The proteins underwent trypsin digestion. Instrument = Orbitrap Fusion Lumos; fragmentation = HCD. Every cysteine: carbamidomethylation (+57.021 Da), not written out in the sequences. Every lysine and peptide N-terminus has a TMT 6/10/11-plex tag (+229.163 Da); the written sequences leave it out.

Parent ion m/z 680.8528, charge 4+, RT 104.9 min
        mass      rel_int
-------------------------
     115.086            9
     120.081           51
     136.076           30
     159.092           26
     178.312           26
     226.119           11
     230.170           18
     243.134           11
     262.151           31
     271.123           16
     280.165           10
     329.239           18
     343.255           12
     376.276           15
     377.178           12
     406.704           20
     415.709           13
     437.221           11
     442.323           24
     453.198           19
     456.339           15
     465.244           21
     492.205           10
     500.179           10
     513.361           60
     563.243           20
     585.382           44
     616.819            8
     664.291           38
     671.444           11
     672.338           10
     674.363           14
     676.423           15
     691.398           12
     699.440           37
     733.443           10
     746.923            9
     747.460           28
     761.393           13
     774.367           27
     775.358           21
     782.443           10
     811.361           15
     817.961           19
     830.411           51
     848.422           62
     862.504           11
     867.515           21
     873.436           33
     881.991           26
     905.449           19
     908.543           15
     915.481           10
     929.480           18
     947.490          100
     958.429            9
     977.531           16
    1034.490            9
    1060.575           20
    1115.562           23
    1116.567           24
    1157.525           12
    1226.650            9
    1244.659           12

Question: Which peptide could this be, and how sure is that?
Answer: IIEPQGLIFDHAAQFFTADDSR (confident)

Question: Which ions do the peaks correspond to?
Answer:
immonium F	120.081
b3	585.382
y6	664.291
y2	262.151
b14++	881.991
b6	867.515
y5	563.243
b13++	817.961
intact tag	230.170
b2	456.339
y7	811.361
y10	1157.525
b1	343.255
y3	377.178
b12++	782.443
y4	492.205
b11++	746.923
y8	958.429

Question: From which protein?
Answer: AT3g04650/F7O18_13 (At3g04650, Q9SR09), residues 136 to 157; the same sequence is also encoded elsewhere (other genes: 2).

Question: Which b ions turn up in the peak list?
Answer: b1, b2, b3, b6, b11, b12, b13 and b14.

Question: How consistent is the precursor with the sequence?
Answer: Calculated m/z 680.8525 implies an error of +0.4 ppm.